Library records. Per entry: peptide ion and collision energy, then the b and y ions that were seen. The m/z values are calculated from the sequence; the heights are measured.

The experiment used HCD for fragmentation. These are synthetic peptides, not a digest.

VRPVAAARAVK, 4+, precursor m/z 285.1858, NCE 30
147.113 71 y1
256.177 100 b2
272.682 21 y5^2+
294.855 8 y9^3+
308.200 68 y6^2+
317.218 10 y3
343.719 46 y7^2+
346.889 15 y10^3+
353.230 56 b3
446.777 14 b9^2+
452.298 64 b4
473.319 13 y4
544.357 72 y5
615.394 88 y6
686.431 51 y7
785.499 8 y8

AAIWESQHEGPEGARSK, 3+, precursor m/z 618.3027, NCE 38
143.081 19 b2
147.113 4 y1
234.145 3 y2
256.166 13 b3
372.704 5 y7^2+
390.246 4 y3
401.214 3 y8^2+
442.245 6 b4
461.283 4 y4
518.305 34 y5
534.265 37 y10^2+
571.287 1 b5
603.781 1 b11^2+
641.810 36 y12^2+
647.347 6 y6
706.332 31 y13^2+
744.400 26 y7
799.371 51 y14^2+
801.421 100 y8
855.913 9 y15^2+
930.464 54 y9
1067.523 32 y10
1195.581 4 y11
1282.613 10 y12
1411.656 2 y13

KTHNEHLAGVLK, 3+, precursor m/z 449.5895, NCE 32
147.113 100 y1
230.150 6 b2
244.166 2 y5^2+
260.197 46 y2
359.265 3 y3
369.237 5 y7^2+
374.180 34 b6^2+
416.287 23 y4
430.722 37 b7^2+
466.241 27 b8^2+
481.252 5 b4
487.324 46 y5
490.780 5 y9^2+
494.752 76 b9^2+
544.286 15 b10^2+
559.309 29 y10^2+
600.408 30 y6
600.828 6 b11^2+
609.833 22 y11^2+
737.467 12 y7
747.353 18 b6
866.509 7 y8
931.474 6 b8
980.552 16 y9
988.496 9 b9
1087.564 4 b10